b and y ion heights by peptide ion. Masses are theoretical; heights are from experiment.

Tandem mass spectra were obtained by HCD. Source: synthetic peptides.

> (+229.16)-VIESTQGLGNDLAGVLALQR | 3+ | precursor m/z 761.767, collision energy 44
175.119 89 y1
303.178 22 y2
329.239 77 b1
416.262 18 y3
442.323 73 b2
487.299 28 y4
571.365 100 b3
600.383 34 y5
658.397 55 b4
699.451 12 y6
756.473 75 y7
759.445 35 b5
827.510 65 y8
887.504 35 b6
940.594 28 y9
944.525 66 b7
1055.621 14 y10
1057.609 11 b8
1226.685 19 y12

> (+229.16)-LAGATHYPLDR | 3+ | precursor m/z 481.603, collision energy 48
175.119 94 y1
250.645 3 y4(2+)
290.146 11 y2
343.254 58 b1
390.732 1 b6(2+)
403.230 11 y3
414.291 42 b2
471.313 100 b3
500.283 63 y4
542.350 92 b4
643.398 28 b5
663.346 14 y5
800.405 1 y6

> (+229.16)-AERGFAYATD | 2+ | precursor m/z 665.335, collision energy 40
134.045 17 y1
235.092 76 y2
301.207 22 b1
306.130 5 y3
395.724 25 b5(2+)
430.250 25 b2
431.243 66 b6(2+)
512.774 100 b7(2+)
548.293 48 b8(2+)
586.351 9 b3
598.817 12 b9(2+)
790.441 11 b5
861.478 25 b6
900.421 9 y8
1024.541 20 b7
1029.464 3 y9
1095.578 5 b8

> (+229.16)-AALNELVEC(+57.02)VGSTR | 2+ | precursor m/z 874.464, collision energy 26
175.119 48 y1
276.167 11 y2
301.207 100 b1
363.199 10 y3
372.244 95 b2
420.220 35 y4
485.328 94 b3
519.289 14 y5
599.371 47 b4
679.319 86 y6
728.414 89 b5
808.362 60 y7
841.498 79 b6
907.430 55 y8
940.567 80 b7
1020.514 69 y9
1069.609 82 b8
1149.557 32 y10
1229.640 23 b9
1263.600 87 y11
1328.708 30 b10
1376.684 55 y12
1385.730 11 b11
1447.721 78 y13
1472.762 8 b12

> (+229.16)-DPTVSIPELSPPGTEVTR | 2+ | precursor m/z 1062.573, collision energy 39
175.119 11 y1
276.167 3 y2
345.197 100 b1
375.235 8 y3
442.250 4 b2
504.278 2 y4
543.298 20 b3
605.325 2 y5
642.366 24 b4
662.347 3 y6
729.398 56 b5
759.400 5 y7
842.482 23 b6
856.452 29 y8
939.535 1 b7
943.484 10 y9
1056.568 14 y10
1068.578 5 b8
1181.661 3 b9
1185.611 3 y11
1268.694 3 b10
1282.664 64 y12
1395.748 6 y13
1482.780 15 y14
1581.848 3 y15
1682.896 1 y16
1779.949 12 y17

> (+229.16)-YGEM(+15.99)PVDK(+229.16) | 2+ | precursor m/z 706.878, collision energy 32
344.216 1 y4(2+)
376.276 100 y1
393.234 29 b1
450.255 8 b2
491.303 14 y2
579.298 44 b3
687.424 51 y4
726.333 21 b4
834.459 10 y5
922.454 4 b6
963.502 2 y6
1020.523 10 y7
1037.481 26 b7

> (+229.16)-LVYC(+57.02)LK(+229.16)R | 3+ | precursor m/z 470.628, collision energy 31
175.119 100 y1
266.692 5 y2(2+)
323.234 9 y3(2+)
343.254 31 b1
403.249 4 y4(2+)
442.323 62 b2
484.781 12 y5(2+)
532.377 1 y2
534.315 33 y6(2+)
605.386 43 b3
618.383 81 b6(2+)
645.461 1 y3
765.417 18 b4
805.492 2 y4
878.501 4 b5
968.555 3 y5

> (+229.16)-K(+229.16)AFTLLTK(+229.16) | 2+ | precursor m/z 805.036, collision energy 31
376.276 1 y1
477.323 1 y2
587.428 2 b1
804.539 19 y5
805.534 100 b3
1022.645 2 y7
1132.749 1 b6

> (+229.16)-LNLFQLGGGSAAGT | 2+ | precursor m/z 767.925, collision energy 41
120.066 5 y1
177.087 5 y2
343.254 17 b1
457.297 43 b2
570.381 99 b3
717.450 77 b4
845.508 100 b5
958.592 17 b6
1015.614 8 b7
1072.635 5 b8
1129.657 3 b9
1216.689 2 b10

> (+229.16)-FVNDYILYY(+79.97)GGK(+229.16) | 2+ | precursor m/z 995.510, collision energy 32
376.276 23 y1
377.239 56 b1
433.297 15 y2
476.307 40 b2
490.319 42 y3
590.350 18 b3
705.377 100 b4
733.348 30 y4
868.440 47 b5
896.412 40 y5
981.524 49 b6
1009.496 50 y6
1094.608 26 b7
1122.580 18 y7
1257.672 10 b8
1285.643 28 y8
1400.670 5 y9
1500.701 3 b9
1514.713 8 y10
1613.781 4 y11

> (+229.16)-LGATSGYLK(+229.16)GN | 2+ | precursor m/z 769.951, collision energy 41
343.254 66 b1
400.276 49 b2
471.313 33 b3
547.340 41 y3
572.361 32 b4
659.393 33 b5
660.424 32 y4
675.413 20 b9(2+)
716.414 50 b6
823.488 22 y5
879.477 100 b7
880.509 49 y6
967.541 35 y7
992.561 61 b8
1068.589 23 y8
1196.647 38 y10

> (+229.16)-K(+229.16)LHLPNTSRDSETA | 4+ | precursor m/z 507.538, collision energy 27
191.103 15 y2
279.862 2 b3(3+)
317.557 3 b4(3+)
349.908 1 b5(3+)
350.760 2 b2(2+)
387.922 6 b6(3+)
419.289 42 b3(2+)
475.831 62 b4(2+)
502.649 1 b9(3+)
539.244 17 y10(2+)
540.991 3 b10(3+)
570.002 3 b11(3+)
581.379 3 b6(2+)
595.786 1 y11(2+)
613.016 100 b12(3+)
646.698 44 b13(3+)
765.337 3 y7
866.385 4 y8
980.428 2 y9
1077.481 2 y10

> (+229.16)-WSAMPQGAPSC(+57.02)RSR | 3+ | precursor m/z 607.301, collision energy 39
175.119 29 y1
209.630 2 y3(2+)
262.151 9 y2
289.645 2 y4(2+)
333.161 2 y5(2+)
381.687 23 y6(2+)
416.250 14 b1
417.206 6 y7(2+)
418.252 2 y3
445.717 7 y8(2+)
503.282 28 b2
509.746 1 y9(2+)
558.272 27 y10(2+)
574.319 100 b3
578.283 2 y4
623.793 5 y11(2+)
659.311 5 y12(2+)
702.827 13 y13(2+)
705.359 96 b4
762.368 15 y6
779.876 2 b12(2+)
823.392 5 b13(2+)
833.405 21 y7
890.426 5 y8
930.471 2 b6
987.492 3 b7
1018.485 2 y9
1058.529 5 b8
1115.537 4 y10